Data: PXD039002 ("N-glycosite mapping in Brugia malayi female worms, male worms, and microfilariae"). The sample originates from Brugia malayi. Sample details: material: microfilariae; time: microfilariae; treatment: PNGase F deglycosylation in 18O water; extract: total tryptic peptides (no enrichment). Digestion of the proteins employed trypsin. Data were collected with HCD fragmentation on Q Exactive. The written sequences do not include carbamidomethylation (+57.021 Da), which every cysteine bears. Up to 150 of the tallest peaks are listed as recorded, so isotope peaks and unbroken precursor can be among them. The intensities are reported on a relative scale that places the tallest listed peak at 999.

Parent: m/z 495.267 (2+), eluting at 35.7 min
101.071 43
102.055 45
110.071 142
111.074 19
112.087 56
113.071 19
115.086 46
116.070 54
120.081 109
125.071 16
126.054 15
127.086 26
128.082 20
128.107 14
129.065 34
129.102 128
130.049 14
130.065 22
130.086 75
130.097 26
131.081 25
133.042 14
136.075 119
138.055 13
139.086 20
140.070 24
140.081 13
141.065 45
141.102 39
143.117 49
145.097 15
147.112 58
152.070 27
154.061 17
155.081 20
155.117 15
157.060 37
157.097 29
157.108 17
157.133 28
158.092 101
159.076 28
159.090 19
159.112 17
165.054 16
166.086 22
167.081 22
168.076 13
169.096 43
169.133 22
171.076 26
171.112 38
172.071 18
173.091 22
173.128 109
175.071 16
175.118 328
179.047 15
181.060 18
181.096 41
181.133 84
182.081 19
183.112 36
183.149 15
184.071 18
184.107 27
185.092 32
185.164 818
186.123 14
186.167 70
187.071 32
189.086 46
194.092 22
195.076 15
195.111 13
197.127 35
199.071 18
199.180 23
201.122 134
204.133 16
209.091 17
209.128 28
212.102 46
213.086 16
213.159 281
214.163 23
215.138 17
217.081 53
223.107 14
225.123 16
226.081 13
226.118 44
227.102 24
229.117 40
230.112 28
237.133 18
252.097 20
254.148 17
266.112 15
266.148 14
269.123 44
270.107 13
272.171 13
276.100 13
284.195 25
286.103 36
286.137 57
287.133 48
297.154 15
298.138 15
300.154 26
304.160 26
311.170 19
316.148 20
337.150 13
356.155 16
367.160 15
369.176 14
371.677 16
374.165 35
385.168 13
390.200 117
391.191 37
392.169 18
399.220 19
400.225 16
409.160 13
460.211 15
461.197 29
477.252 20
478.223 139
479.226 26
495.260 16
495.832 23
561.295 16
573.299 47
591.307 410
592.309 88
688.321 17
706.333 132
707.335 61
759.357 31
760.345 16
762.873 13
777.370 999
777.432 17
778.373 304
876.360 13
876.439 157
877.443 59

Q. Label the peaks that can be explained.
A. y_1 (175.12) | y_2 (304.16) | y_3 (391.19) | y_4 (478.22) | y_5 (591.31) | y_6 (706.33) | y_7 (777.37) | y_8 (876.44) | b_2 (213.16) | b_3 (284.20) | b_4 (399.22) | y_1-18 (157.11) | y_1-17 (158.09) | y_2-17 (287.13) | y_3-17 (374.17) | y_4-18 (460.21) | y_4-17 (461.20) | y_5-18 (573.30) | y_6-18 (688.32) | y_7-18 (759.36) | y_7-17 (760.35) | a_2 (185.16) | VA-28 internal (143.12) | SS-18 internal (157.06) | AD-28 internal (159.08) | VA internal (171.11) | LS-28 internal (173.13) | SS internal (175.07) | LS-18 internal (183.11) | AD internal (187.07) | SE-28 internal (189.09) | SE-18 internal (199.07) | LS internal (201.12) | SE internal (217.08) | DL internal (229.12) | VAD internal (286.14) | DLS-18 internal (298.14) | ADL internal (300.15) | DLS internal (316.15) | imm(E) (102.06) | imm(R-17) (112.09) | a_2 13C (186.17) | b_2 13C (214.16) | y_4 13C (479.23) | y_5 13C (592.31) | y_6 13C (707.34) | y_7 13C (778.37) | y_8 13C (877.44)

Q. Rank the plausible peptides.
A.
1. IVADLSSER	99%

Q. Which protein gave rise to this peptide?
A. Glycine--tRNA ligase (bma-gars-1, A0A0J9Y825), residues 731 to 739.

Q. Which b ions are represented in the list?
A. b2, b3 and b4.